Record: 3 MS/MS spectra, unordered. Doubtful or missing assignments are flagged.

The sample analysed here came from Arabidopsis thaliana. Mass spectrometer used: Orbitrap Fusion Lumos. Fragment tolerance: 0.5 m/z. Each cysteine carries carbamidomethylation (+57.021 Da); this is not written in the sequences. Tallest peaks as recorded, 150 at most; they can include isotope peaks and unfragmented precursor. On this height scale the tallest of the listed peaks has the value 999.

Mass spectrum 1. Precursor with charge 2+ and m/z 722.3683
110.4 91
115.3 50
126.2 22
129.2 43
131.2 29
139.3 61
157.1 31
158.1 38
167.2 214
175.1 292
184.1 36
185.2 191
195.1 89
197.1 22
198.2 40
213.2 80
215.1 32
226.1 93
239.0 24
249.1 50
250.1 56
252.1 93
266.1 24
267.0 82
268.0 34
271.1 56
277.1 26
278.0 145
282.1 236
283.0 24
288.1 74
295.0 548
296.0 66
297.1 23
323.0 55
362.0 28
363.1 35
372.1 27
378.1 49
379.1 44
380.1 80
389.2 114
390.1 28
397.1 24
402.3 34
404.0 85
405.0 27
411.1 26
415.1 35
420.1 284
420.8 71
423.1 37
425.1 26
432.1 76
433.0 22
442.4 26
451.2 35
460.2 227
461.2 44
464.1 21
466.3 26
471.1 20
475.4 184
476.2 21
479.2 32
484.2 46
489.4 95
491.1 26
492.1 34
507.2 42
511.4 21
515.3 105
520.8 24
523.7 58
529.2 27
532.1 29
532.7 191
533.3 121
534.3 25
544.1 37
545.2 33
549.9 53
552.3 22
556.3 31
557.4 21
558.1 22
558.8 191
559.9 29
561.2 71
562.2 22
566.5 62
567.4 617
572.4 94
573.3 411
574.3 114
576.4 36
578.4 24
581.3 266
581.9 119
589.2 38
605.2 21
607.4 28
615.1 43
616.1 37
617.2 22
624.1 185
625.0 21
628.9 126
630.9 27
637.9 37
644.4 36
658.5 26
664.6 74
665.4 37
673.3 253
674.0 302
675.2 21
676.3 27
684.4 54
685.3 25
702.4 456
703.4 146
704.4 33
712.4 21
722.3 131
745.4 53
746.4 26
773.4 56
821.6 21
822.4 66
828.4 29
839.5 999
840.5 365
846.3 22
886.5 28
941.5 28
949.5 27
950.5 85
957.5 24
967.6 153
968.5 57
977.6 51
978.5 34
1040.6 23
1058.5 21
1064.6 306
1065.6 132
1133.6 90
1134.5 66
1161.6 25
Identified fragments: 839.5 y(7)+, 567.4 y(10)-H3PO4++, 702.4 y(6)+, 573.3 y(5)+, 840.5 y(7)+ 13C, 1064.6 y(9)+, 175.1 y(1)+, 282.1 b(3)-H3PO4+, 460.2 y(4)+, 185.2 a(2)+, 532.7 y(9)++, 624.1 y(11)-H3PO4++, 475.4 y(8)-H2O++, 967.6 y(8)+, 703.4 y(6)+ 13C, 1065.6 y(9)+ 13C, 574.3 y(5)+ 13C, 389.2 y(3)+, 1133.6 y(10)-H3PO4+, 195.1 b(2)-H2O+, 950.5 y(8)-NH3+, 213.2 b(2)+, 380.1 b(3)+, 288.1 y(2)+, 822.4 y(7)-NH3+, 1134.5 y(10)-H3PO4+ 13C, 968.5 y(8)+ 13C, 773.4 b(7)-H3PO4+, 684.4 y(6)-H2O+, 461.2 y(4)+ 13C, 507.2 b(5)-H3PO4+, 158.1 y(1)-NH3+, 644.4 b(6)-H3PO4+, 556.3 y(5)-NH3+, 157.1 y(1)-H2O+, 362.0 b(3)-H2O+, 886.5 b(8)-H3PO4+, 390.1 y(3)+ 13C, 949.5 y(8)-H2O+, 957.5 b(9)-H3PO4+, 605.2 b(5)+, 1058.5 b(10)-H3PO4+
Candidate peptides:
* VIS(ph)PQHELATLR (99%)
Cleavages seen: 10 of 11
Protein's organism: Arabidopsis thaliana
Residues whose order the peaks leave open: V1-I2

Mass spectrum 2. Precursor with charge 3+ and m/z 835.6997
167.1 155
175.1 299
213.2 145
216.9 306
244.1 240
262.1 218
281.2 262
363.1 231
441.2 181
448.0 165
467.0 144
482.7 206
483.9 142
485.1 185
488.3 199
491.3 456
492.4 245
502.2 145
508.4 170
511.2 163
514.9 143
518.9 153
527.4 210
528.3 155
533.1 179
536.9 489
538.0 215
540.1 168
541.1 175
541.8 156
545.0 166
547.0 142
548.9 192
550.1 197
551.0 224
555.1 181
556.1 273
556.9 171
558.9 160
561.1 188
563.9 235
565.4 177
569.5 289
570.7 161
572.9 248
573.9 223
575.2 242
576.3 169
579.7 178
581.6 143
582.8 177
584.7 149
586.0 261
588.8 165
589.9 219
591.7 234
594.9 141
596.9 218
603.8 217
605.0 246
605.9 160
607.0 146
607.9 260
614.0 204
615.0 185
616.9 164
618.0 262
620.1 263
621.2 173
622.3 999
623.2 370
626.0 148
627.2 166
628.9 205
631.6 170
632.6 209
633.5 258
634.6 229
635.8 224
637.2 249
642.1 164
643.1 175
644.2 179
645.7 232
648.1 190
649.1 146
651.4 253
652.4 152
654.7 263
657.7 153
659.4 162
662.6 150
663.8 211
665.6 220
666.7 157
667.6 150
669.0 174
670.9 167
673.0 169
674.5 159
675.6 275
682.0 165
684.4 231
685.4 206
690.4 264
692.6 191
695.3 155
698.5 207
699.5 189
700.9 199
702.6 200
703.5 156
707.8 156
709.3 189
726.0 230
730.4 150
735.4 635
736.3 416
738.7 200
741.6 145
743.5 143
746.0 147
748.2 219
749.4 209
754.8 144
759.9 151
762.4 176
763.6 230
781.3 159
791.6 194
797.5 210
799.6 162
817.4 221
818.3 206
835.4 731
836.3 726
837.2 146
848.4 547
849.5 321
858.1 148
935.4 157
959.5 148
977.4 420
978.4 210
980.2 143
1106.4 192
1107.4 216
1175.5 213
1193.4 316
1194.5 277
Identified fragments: 622.3 y(5)+, 735.4 y(6)+, 848.4 y(7)+, 491.3 y(4)+, 977.4 y(8)+, 623.2 y(5)+ 13C, 849.5 y(7)+ 13C, 1193.4 y(10)+, 175.1 y(1)+ or b(2)+, 1194.5 y(10)+ 13C, 244.1 y(2)-H2O+, 363.1 y(3)+, 748.2 b(7)+, 262.1 y(2)+, 978.4 y(8)+ 13C
Candidate peptides:
* SSQDKSDSVS(ph)PNSEELLMQTSR (75%)
* SSQDKSDS(ph)VSPNSEELLMQTSR (15%)
Positional isomers that this scan does not fully resolve.
Protein's organism: Arabidopsis thaliana

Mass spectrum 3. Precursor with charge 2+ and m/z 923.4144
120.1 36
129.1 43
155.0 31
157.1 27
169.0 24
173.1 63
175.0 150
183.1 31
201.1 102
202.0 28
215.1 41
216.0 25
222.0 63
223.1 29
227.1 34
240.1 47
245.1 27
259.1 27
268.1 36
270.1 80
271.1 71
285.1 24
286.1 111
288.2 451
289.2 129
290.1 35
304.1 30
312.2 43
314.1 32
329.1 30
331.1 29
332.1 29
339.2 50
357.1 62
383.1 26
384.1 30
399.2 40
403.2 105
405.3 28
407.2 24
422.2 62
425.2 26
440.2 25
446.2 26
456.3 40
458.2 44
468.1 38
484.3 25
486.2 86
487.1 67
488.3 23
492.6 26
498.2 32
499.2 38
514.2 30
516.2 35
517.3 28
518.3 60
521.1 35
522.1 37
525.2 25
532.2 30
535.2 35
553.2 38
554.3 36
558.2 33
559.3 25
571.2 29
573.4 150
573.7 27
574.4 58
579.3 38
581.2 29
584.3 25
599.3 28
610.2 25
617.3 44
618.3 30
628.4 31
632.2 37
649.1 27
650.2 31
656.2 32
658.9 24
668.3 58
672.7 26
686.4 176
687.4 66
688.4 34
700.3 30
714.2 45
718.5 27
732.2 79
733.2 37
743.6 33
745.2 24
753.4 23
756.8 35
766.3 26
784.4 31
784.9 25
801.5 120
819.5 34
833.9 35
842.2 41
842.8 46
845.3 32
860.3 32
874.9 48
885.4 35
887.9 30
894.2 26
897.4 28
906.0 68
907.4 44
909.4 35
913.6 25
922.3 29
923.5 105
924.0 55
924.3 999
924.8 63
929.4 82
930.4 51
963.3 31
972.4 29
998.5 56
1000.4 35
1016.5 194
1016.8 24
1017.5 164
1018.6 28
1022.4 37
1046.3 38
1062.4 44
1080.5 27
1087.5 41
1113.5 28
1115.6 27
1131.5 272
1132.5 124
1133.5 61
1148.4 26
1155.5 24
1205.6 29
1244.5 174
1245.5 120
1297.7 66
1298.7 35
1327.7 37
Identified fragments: 288.2 y(2)+, 1131.5 y(10)+, 1016.5 y(9)+, 686.4 y(6)+, 1244.5 y(11)+, 573.4 y(5)+, 175.0 y(1)+, 1132.5 y(10)+ 13C, 1245.5 y(11)+ 13C, 801.5 y(7)+, 403.2 y(3)+, 201.1 b(2)+, 929.4 y(8)+, 270.1 b(3)-H3PO4+, 732.2 b(7)-H3PO4+, 687.4 y(6)+ 13C, 173.1 a(2)+, 357.1 b(4)-H3PO4+, 998.5 y(9)-H2O+, 930.4 y(8)+ 13C, 617.3 b(6)-H3PO4+, 1062.4 b(10)-H3PO4+, 733.2 b(7)-H3PO4+ 13C, 819.5 b(8)-H3PO4+, 183.1 b(2)-H2O+, 784.4 y(7)-NH3+, 1113.5 y(10)-H2O+, 157.1 y(1)-H2O+
Candidate peptides:
* SLS(ph)SM(ox)LDSQDLGLDIR (75%)
* SLSS(ph)M(ox)LDSQDLGLDIR (15%)
* S(ph)LSSM(ox)LDSQDLGLDIR (10%)
Positional isomers that this scan does not fully resolve.